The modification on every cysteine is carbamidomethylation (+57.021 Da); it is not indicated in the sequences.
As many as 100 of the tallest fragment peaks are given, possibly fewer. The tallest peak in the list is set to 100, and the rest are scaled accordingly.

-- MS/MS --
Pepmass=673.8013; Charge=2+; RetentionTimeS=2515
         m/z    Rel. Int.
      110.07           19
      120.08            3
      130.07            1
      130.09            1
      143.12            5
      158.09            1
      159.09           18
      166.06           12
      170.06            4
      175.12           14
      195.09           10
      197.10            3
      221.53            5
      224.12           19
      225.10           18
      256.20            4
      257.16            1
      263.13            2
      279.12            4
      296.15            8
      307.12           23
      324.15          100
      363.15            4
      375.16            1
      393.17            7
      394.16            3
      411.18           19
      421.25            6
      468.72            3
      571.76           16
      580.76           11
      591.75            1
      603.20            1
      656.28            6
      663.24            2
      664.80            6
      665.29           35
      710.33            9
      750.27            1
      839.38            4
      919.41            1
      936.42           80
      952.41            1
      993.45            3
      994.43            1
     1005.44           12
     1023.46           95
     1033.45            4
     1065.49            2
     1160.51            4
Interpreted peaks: y1 (175.12), y3 (421.25), y5 (710.33), y6 (839.38), y7 (936.42), y7++ (468.72), y8 (1023.46), y9 (1160.51), y9++ (580.76), b2 (324.15), b3 (411.18), y1-NH3 (158.09), y2-NH3 (257.16), y8-H2O (1005.44), y9-H2O++ (571.76), b3-H2O (393.17), a2 (296.15), precursor-H2O++ (664.80), precursor-NH3++ (665.29), int(HS-CO) (197.10), int(HS) (225.10), int(PECEF) (663.24), immonium H (110.07), immonium F (120.08), immonium W (159.09)
Putative peptide: WHSPECEFVR - near certain
Modifications: only the fixed ones
Theoretical neutral mass: 1345.5874 Da
Error: +0.5 ppm
Explained intensity: 80%
Protein match: Argininosuccinate synthase (ASS1, P00966)
Position in protein: 326-335
Protein's organism: Homo sapiens
Observed mass: 1345.588 Da

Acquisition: Sample from Homo sapiens. Recorded for this sample: material: liver tissue; method: LC-MS/MS, Q Exactive HF. The peptide ions were fragmented by HCD.